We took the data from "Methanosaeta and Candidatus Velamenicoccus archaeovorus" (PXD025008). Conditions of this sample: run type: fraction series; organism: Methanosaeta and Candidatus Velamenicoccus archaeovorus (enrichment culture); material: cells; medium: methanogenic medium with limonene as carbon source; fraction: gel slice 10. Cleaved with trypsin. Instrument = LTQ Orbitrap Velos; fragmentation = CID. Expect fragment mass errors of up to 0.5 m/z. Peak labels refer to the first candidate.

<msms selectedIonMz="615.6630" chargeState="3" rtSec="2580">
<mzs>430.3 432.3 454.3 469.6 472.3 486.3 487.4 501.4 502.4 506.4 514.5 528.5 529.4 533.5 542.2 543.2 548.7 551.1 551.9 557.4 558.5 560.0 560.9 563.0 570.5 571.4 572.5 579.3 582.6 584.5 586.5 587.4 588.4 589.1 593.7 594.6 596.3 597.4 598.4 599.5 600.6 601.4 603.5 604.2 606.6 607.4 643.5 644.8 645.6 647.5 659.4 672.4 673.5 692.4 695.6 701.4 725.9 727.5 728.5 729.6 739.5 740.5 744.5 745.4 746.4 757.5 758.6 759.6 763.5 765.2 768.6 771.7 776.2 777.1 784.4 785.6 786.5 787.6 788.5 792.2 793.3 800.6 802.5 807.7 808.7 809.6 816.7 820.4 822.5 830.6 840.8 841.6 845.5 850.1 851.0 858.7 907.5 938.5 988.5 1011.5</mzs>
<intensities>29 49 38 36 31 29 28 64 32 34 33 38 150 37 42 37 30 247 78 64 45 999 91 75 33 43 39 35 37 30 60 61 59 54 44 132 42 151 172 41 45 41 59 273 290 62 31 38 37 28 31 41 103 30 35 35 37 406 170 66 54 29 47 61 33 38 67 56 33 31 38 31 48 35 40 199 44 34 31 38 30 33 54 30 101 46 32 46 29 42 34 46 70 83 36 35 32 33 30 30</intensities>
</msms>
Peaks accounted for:
- y(4), 432.3
- y(6) +LQ, 673.5
- y(8) +SM(+15.99), 907.5
- y(10)^2+ +PN, 560.0
- b(5), 557.4
- b(7) +GL, 727.5
- b(9) +PN, 938.5
- b(16)^2+, 850.1
- y(10)-H2O^2+, 551.1
- b(6)-NH3, 597.4
- a(5), 529.4
- b(7) isotope, 728.5
Suggested sequence: IKSDLGLPNSM(+15.99)LQDAVK
ID confidence: 99%
Mods: oxidation on M11
Precursor neutral mass: 1843.967 Da
Stretches of unproven order: I1-L5, G6-L7, P8-N9, S10-M11, L12-Q13, D14-V16